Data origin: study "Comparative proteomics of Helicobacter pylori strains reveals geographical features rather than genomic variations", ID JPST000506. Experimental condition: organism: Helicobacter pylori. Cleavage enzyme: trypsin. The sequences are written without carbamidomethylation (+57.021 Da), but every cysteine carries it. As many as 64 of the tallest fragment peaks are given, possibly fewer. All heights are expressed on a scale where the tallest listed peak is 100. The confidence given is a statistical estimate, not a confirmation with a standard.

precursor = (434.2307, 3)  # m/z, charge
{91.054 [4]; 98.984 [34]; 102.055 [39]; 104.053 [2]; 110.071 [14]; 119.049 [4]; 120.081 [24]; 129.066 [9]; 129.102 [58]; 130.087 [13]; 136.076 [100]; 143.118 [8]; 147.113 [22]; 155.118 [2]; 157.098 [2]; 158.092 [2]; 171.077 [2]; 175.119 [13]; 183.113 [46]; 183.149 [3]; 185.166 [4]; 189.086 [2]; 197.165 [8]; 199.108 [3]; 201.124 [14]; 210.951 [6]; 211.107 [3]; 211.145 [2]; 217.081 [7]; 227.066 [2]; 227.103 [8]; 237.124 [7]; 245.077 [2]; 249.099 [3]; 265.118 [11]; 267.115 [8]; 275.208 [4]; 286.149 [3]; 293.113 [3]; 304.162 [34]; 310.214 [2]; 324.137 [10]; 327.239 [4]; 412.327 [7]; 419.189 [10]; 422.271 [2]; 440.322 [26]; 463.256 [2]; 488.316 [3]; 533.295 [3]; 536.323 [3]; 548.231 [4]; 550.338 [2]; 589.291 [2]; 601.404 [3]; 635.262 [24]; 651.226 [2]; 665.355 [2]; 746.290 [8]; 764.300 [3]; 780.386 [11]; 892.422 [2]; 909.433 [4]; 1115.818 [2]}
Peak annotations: y1 +R (175.119), y2 +E (304.162), y3 +D (419.189), y4 +E (548.231), y5 +S (635.262), y6 +E (764.300), b3 +KVV (327.239), b4 +L (440.322), y1-NH3 (158.092), y2-H2O (286.149), y6-H2O (746.290), b2-NH3 (211.145), b3-NH3 (310.214), b3-H2O++ (155.118), a4 (412.327), imm. E (102.055)
Best hit: KVVLPESEDER
Estimated confidence: 99%
Competing matches: none in contention
Molecular formula: C55H93N15O21 | Calculated mass: 1299.6670 Da | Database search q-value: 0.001 | Observed mass: 1299.670 Da | Residues whose order the peaks leave open: K1-V3